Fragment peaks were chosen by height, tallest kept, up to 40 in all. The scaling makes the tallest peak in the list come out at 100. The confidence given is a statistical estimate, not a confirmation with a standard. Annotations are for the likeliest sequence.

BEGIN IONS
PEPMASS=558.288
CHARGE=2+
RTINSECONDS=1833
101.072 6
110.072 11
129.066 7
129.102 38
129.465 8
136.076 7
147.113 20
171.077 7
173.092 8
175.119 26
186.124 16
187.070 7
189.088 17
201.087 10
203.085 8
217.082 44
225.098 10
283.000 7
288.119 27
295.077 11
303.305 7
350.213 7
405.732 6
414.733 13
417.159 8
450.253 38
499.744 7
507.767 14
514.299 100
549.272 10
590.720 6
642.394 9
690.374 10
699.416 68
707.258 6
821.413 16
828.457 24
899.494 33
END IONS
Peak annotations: y1 175.119 | y4 514.299 | y5 642.394 | y6 699.416 | y6++ 350.213 | y7 828.457 | y7++ 414.733 | y8 899.494 | y8++ 450.253 | y9++ 507.767 | b2 217.082 | b3 288.119 | b4 417.159 | y7-H2O++ 405.732 | a2 189.088 | AE-CO internal 173.092 | GK internal 186.124 | DA internal 187.070 | AE internal 201.087
ID: TDAEGKPLER (0.99)
Modifications: none | Elemental formula: C46H78N14O18 | Share of listed intensity explained: 70% | Bonds covered: 7 of 9 | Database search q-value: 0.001 | Neutral mass: 1114.561 Da

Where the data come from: Digestion enzyme: trypsin. Ions fragmented via HCD.